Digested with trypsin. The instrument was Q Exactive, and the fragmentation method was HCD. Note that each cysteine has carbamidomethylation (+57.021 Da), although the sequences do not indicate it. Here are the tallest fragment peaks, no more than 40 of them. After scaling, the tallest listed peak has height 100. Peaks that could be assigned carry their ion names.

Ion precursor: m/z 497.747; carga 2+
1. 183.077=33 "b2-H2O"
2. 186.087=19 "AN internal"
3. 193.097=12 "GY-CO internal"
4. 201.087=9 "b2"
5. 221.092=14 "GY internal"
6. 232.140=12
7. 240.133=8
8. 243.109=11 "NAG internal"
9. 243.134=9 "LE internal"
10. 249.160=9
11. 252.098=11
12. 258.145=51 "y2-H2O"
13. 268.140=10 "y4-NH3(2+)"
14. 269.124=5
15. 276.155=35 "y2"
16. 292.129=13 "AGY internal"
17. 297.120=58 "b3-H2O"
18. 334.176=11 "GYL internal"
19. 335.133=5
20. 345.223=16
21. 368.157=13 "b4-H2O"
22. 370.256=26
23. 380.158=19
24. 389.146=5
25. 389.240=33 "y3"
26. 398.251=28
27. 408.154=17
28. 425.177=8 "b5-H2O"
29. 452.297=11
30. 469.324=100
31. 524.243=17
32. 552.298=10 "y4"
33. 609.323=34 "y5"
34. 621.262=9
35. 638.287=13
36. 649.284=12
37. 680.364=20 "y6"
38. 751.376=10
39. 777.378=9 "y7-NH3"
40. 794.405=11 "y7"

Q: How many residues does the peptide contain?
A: Number of residues: 9.

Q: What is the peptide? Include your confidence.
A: EANAGYLEK
Confidence: firm

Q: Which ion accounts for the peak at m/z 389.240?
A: The ion at m/z 389.240 is y3, corresponding to the last 3 residues (LEK), charge 1+.

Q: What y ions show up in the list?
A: y2, y3, y4, y5, y6 and y7.

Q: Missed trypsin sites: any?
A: Missed sites: 0.

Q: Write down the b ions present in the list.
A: b2.